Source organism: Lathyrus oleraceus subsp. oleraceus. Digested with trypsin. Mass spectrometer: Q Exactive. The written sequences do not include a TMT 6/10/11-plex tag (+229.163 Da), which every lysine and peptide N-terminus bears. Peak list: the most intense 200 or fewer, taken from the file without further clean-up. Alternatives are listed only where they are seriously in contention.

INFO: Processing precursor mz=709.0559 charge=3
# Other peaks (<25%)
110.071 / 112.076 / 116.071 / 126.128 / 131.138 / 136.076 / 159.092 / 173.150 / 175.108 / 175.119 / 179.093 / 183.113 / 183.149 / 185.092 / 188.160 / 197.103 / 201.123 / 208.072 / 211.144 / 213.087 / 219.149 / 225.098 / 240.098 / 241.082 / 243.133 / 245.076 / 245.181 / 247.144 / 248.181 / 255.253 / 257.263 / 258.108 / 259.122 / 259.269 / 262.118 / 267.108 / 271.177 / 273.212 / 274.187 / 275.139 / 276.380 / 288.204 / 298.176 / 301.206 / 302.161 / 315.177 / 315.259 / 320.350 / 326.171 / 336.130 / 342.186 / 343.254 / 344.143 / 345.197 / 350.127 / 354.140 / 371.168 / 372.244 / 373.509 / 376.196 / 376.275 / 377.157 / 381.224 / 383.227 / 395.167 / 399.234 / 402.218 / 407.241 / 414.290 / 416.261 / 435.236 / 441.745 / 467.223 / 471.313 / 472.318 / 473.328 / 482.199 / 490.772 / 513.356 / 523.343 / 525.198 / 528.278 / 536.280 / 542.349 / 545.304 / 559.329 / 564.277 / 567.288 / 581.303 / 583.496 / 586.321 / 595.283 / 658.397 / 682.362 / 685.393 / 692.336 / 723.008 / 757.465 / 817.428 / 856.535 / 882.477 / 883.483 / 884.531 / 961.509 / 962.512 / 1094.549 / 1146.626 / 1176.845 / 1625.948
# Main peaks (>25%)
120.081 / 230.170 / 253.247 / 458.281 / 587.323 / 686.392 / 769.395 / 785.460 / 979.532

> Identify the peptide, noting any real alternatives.
1. LDEVVVFDPLSHEQLR, probability 99%

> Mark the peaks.
110.07 -> immonium H | 120.08 -> immonium F | 126.13 -> reporter | 131.14 -> reporter | 175.12 -> y1 | 183.11 -> LS-H2O internal | 183.15 -> PL-CO internal | 185.09 -> DP-CO internal | 197.10 -> SH-CO internal | 201.12 -> LS internal | 211.14 -> PL internal | 213.09 -> DP internal | 219.15 -> VF-CO internal | 225.10 -> SH internal | 230.17 -> tag ion | 240.10 -> EQ-H2O internal | 245.08 -> DE internal | 247.14 -> VF internal | 258.11 -> EQ internal | 267.11 -> HE internal | 271.18 -> y2-NH3 | 288.20 -> y2 | 298.18 -> PLS internal | 315.26 -> a1 | 326.17 -> DPL internal | 336.13 -> SHE-H2O internal | 343.25 -> b1 | 344.14 -> DEV internal | 354.14 -> SHE internal | 376.20 -> y6-H2O(2+) | 377.16 -> HEQ-H2O internal | 395.17 -> HEQ internal | 399.23 -> y3-NH3 | 416.26 -> y3 | 435.24 -> PLSH internal | 441.75 -> y7(2+) | 458.28 -> b2 | 467.22 -> LSHE internal | 482.20 -> SHEQ internal | 528.28 -> y4-NH3 | 545.30 -> y4 | 559.33 -> a3 | 564.28 -> PLSHE internal | 587.32 -> b3 | 658.40 -> a4 | 682.36 -> y5 | 686.39 -> b4 | 692.34 -> PLSHEQ internal | 757.47 -> a5 | 769.40 -> y6 | 785.46 -> b5 | 856.54 -> a6 | 882.48 -> y7 | 883.48 -> y7 iso1 | 884.53 -> b6 | 979.53 -> y8 | 1094.55 -> y9 | 1146.63 -> b8

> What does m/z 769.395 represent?
That peak, m/z 769.395, is y6: the last 6 residues (SHEQLR), charge 1+.

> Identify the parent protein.
Chaperone protein ClpB1 (KIW84_041583, A0A9D4XD03, Pisum sativum), residues 762 to 777; it is shared, with other genes numbering 1.

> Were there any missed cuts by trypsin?
No missed cleavages.

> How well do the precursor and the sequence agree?
Theory gives m/z 709.0545; the error is then +1.9 ppm.